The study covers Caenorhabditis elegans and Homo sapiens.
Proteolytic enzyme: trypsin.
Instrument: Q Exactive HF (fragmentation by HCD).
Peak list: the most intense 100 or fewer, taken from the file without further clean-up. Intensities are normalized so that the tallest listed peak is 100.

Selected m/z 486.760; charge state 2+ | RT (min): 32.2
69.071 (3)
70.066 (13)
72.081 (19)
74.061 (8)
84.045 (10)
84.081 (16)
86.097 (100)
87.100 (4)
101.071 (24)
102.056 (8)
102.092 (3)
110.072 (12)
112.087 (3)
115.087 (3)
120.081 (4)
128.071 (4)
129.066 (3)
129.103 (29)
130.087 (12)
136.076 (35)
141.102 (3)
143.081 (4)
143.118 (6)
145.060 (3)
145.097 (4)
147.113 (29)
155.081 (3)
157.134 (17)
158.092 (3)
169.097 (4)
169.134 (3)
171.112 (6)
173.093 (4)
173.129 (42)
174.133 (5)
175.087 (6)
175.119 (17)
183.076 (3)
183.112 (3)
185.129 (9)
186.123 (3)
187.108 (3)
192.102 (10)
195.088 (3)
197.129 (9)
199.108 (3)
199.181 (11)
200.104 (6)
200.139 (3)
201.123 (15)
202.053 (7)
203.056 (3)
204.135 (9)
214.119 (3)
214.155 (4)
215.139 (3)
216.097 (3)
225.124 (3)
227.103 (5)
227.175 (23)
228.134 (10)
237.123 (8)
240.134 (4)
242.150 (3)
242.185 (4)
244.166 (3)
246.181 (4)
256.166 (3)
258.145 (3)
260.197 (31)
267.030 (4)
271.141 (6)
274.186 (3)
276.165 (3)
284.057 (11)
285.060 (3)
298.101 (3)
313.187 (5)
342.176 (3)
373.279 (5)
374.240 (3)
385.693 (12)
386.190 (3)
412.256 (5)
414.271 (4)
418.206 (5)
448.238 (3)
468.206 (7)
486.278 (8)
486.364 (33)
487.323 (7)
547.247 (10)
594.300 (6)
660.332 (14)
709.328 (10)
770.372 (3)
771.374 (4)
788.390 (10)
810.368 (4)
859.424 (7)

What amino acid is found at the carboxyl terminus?
R, arginine.

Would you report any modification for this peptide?
Modifications to report: none.

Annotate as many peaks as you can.
175.119 = y1, 418.206 = y3, 547.247 = y4, 660.332 = y5, 788.390 = y6, 859.424 = y7, 185.129 = b2, 313.187 = b3, 158.092 = y1-NH3, 770.372 = y6-H2O, 385.693 = y6-H2O++, 157.134 = a2, 84.045 = imm E-H2O, 86.097 = imm L/I, 101.071 = imm Q, 102.056 = imm E, 112.087 = imm R-NH3, 87.100 = imm L/I M+1, 386.190 = y6-H2O++ M+1

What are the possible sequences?
1. LAQLENER	0.99

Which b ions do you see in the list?
b2 and b3.